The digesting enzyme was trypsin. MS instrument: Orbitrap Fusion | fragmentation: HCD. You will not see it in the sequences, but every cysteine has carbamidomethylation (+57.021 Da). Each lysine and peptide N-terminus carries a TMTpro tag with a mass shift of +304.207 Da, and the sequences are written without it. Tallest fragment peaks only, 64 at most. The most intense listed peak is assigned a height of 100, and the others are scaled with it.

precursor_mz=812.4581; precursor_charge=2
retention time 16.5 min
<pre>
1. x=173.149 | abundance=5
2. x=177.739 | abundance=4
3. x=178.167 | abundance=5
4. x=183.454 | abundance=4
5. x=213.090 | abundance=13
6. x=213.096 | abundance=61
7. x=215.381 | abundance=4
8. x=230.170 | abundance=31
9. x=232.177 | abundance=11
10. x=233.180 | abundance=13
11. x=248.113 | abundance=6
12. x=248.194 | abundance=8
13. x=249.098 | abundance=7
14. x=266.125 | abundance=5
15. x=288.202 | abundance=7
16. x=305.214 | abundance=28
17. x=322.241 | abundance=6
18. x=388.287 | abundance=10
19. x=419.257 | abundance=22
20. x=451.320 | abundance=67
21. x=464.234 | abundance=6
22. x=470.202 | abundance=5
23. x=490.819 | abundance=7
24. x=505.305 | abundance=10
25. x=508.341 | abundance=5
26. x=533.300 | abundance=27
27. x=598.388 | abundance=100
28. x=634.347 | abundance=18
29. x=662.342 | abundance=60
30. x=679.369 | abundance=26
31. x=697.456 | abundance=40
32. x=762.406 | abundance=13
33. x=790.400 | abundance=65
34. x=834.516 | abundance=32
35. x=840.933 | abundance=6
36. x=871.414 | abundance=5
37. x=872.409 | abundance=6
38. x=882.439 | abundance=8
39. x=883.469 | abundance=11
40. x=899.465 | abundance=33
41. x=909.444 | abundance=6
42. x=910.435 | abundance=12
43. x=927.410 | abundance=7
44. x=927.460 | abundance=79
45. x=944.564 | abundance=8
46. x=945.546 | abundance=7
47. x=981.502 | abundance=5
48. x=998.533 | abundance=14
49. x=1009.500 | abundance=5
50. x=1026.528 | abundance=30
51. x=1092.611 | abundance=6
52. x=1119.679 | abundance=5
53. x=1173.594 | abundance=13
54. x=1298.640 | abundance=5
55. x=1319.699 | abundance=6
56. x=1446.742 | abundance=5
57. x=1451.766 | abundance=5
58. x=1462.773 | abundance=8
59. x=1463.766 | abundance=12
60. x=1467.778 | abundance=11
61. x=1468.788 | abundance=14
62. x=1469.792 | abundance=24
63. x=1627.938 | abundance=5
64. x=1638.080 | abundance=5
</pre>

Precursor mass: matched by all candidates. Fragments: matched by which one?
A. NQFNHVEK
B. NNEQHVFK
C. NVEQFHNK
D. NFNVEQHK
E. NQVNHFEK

Candidate B, NNEQHVFK.

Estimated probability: 0.99
Peak identities:
| m/z | ion |
|---|---|
| 451.320 | y1+ +K |
| 598.388 | y2+ +F |
| 697.456 | y3+ +V |
| 834.516 | y4+ +H |
| 419.257 | b1+ +N |
| 533.300 | b2+ +N |
| 662.342 | b3+ +E |
| 790.400 | b4+ +Q |
| 927.460 | b5+ +H |
| 464.234 | b5++ |
| 1026.528 | b6+ +V |
| 1173.594 | b7+ +F |
| 945.546 | y5-NH3+ |
| 909.444 | b5-H2O+ |
| 910.435 | b5-NH3+ |
| 1009.500 | b6-NH3+ |
| 505.305 | a2+ |
| 634.347 | a3+ |
| 762.406 | a4+ |
| 899.465 | a5+ |
| 998.533 | a6+ |
| 266.125 | int(QH) |
| 305.214 | whole tag |